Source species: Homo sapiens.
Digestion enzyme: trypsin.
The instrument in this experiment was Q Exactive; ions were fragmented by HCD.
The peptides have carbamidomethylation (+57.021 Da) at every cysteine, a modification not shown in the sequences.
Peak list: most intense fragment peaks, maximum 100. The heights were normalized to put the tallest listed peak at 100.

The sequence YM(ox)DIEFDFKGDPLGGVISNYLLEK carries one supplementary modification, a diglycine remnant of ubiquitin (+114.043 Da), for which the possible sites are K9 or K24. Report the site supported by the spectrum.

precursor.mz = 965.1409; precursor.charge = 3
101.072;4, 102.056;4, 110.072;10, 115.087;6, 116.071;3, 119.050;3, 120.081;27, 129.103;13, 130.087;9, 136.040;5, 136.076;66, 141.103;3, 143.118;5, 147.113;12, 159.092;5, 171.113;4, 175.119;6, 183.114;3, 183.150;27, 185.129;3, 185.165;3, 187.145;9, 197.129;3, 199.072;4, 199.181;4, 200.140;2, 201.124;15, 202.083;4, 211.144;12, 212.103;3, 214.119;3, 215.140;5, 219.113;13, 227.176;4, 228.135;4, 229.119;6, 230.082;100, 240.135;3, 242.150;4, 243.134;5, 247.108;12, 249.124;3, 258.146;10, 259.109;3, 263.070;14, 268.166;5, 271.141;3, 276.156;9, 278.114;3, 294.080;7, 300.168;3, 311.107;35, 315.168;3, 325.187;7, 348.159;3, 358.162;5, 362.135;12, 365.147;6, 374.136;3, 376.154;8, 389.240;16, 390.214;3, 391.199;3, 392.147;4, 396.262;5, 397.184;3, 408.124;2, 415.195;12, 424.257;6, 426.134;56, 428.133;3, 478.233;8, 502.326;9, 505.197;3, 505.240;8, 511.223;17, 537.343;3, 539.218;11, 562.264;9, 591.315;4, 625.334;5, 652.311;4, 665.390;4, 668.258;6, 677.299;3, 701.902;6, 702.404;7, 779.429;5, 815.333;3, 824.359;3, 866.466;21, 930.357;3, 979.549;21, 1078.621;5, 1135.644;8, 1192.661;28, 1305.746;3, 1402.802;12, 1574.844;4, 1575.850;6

It is K9, and not K24, that fits y3+ at 389.240, y7+ at 866.466 and y8+ at 979.549. So it is K9: YM(ox)DIEFDFK(gg)GDPLGGVISNYLLEK.

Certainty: confident
Fragment assignments: y1+ 147.113, y2+ 276.156, y3+ 389.240, y4+ 502.326, y5+ 665.390, y6+ 779.429, y7+ 866.466, y8+ 979.549, y9+ 1078.621, y10+ 1135.644, y11+ 1192.661, y12+ 1305.746, y13+ 1402.802, y13++ 701.902, y15+ 1574.844, b2+ 311.107, b3+ 426.134, b4+ 539.218, b5+ 668.258, b6+ 815.333, b7+ 930.357, y1-H2O+ 129.103, y1-NH3+ 130.087, y2-H2O+ 258.146, b2-CH4SO+ 247.108, b3-CH4SO+ 362.135, b3-H2O+ 408.124, a4+ 511.223, internal LG-CO 143.118, internal LG 171.113, internal IS-H2O 183.114, internal PL-CO 183.150, internal LL-CO 199.181, internal IS 201.124, internal SN 202.083, internal PL 211.144, internal GGV 214.119, internal IE-CO 215.140, internal LL 227.176, internal LGG 228.135, internal DI 229.119, internal IE 243.134, internal M(ox)D 263.070, internal PLG 268.166, internal NY 278.114, internal K(gg)G 300.168, internal ISN 315.168, internal PLGG 325.187, internal DIE 358.162, internal SNY 365.147, internal EFD-H2O 374.136, internal M(ox)DI 376.154, internal FK(gg) 390.214, internal NYL 391.199, internal EFD 392.147, internal K(gg)GD 415.195, internal PLGGV 424.257, internal ISNY 478.233, internal M(ox)DIE 505.197, internal DFK(gg) 505.240, internal PLGGVI 537.343, internal DFK(gg)G 562.264, internal FDFK(gg) 652.311, imm. E 102.056, imm. F 120.081, imm. Y 136.076, y13++ 13C 702.404, y15+ 13C 1575.850